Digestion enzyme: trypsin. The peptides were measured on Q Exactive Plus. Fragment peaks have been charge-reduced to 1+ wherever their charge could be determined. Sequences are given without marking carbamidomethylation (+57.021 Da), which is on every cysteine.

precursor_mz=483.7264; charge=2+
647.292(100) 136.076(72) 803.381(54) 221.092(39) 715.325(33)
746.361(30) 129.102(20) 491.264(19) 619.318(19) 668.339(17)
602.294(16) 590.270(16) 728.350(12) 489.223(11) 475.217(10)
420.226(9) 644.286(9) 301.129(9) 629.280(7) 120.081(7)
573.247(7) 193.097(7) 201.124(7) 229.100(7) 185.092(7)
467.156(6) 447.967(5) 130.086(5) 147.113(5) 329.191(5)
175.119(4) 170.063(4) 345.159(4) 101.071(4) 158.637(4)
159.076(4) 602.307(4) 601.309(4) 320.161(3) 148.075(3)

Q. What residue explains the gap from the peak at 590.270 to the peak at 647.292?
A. The gap equals 57.022 and corresponds to glycine (G), which has a residue mass of 57.021.

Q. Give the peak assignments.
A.
  136.076 Y immonium
  159.076 int. GT
  175.119 y1
  193.097 a2
  221.092 b2
  320.161 b3
  329.191 y3
  475.217 precursor-17^2
  489.223 y4
  573.247 y5-17
  590.270 y5
  629.280 y6-18
  647.292 y6
  728.350 y7-18
  746.361 y7
  803.381 y8

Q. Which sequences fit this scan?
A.
  YGVGTCGPR - 0.99

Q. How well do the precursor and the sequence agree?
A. Theoretical m/z = 483.7267, thus error = -0.7 ppm.